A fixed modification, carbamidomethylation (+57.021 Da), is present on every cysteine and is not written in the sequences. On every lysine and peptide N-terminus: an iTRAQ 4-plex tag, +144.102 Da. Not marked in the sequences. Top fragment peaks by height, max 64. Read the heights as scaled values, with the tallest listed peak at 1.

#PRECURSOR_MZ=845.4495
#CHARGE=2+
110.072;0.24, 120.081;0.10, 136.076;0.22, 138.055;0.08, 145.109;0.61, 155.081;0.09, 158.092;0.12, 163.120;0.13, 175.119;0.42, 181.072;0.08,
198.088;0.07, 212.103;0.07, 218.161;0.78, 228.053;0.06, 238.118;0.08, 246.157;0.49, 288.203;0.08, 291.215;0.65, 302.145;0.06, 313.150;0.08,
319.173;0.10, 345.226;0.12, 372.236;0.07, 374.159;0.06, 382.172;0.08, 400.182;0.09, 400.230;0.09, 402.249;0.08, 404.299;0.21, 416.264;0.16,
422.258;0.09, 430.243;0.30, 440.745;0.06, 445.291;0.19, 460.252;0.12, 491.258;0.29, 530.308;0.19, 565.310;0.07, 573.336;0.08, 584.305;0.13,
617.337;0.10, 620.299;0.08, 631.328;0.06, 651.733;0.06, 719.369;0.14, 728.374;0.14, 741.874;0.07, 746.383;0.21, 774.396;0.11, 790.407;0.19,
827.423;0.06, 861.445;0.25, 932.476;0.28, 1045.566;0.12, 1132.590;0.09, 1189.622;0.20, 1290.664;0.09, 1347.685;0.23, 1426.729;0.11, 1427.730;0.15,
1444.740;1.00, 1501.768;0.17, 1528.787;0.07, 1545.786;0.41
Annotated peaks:
- cleaved tag, 145.109
- internal PG, 155.081
- y1-NH3, 158.092
- y1, 175.119
- a1, 218.161
- b1, 246.157
- y3-NH3, 302.145
- internal PGTG, 313.150
- y3, 319.173
- a3, 372.236
- internal PGTGS, 400.182
- b3, 400.230
- y5, 491.258
- y6, 620.299
- y7, 719.369
- y8, 790.407
- y9, 861.445
- y10, 932.476
- y11, 1045.566
- y12, 1132.590
- y13, 1189.622
- y14, 1290.664
- y15, 1347.685
- y16-H2O, 1426.729
- y16-H2O iso1, 1427.730
- y16, 1444.740
Leading candidate: TPGTGSLAAAVETASGR
Conf.: 99%
Modifications: only the fixed ones; Chemical formula: C67[13C]3H120N21[15N]O26; Theoretical neutral mass: 1688.8815 Da; Error: +1.7 ppm; Matched intensity: 54%; Backbone bonds with an ion: 14 of 16; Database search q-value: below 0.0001; Organism: Mus musculus; Stretches of unproven order: T13-A14, S15-G16

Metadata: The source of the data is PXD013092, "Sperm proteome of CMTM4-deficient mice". Taxonomy: Mus musculus. Sample details: material: sperm; itraq mix: Cmtm4 knockout and wild type. The sample was digested using trypsin. The mass spectrometer was Q Exactive.